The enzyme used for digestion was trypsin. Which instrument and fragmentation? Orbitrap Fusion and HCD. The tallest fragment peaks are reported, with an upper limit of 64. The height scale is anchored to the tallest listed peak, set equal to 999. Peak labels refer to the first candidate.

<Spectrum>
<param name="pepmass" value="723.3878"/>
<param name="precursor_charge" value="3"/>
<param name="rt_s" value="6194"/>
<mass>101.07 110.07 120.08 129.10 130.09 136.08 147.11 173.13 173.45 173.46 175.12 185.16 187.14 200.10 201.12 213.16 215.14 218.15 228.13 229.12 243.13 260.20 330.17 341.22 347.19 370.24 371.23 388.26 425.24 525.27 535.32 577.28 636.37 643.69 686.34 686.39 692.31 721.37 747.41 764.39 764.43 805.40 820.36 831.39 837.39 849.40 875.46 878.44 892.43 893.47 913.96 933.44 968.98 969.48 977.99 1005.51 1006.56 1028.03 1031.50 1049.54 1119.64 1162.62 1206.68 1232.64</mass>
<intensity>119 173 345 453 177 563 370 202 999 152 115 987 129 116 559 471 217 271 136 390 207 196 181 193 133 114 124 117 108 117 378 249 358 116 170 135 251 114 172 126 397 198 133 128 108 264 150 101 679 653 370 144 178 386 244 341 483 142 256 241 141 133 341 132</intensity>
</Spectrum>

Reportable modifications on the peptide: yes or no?
No, there is none to report.

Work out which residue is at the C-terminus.
K (lysine).

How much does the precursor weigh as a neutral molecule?
Mass (neutral) 2167.142 Da, computed as (m/z − 1.00728) × 3.

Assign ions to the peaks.
y1 +K at 147.11, y2 +I at 260.20, y3 +Q at 388.26, y4 +F at 535.32, y5 +T at 636.37, y6 +Q at 764.43, y7 +E at 893.47, y8 +L at 1006.56, y9 +I at 1119.64, y10 +S at 1206.68, b2 +VE at 229.12, b3 +T at 330.17, b6 +IEN at 686.34, b7 +Y at 849.40, y1-H2O at 129.10, y1-NH3 at 130.09, y3-H2O at 370.24, y3-NH3 at 371.23, y6-NH3 at 747.41, y7-H2O at 875.46, b4-H2O at 425.24, b7-H2O at 831.39, b9-H2O at 1031.50, a2 at 201.12, internal TI-CO at 187.14, internal TI at 215.14, internal IE at 243.13, imm. Q at 101.07, imm. F at 120.08, imm. Y at 136.08

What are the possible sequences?
VETIENYLSILEQTFQIK 99%
Further peaks fit a co-eluting peptide: LVQAEVSHANILSIDTEEAK [z=3] - b2 at 213.16, y2 at 218.15, b3 at 341.22, y3 at 347.19, y5 at 577.28, y6 at 692.31, y7 at 805.40, y8 at 892.43, y9 at 1005.51, b10 at 1049.54, b11 at 1162.62, y11 at 1232.64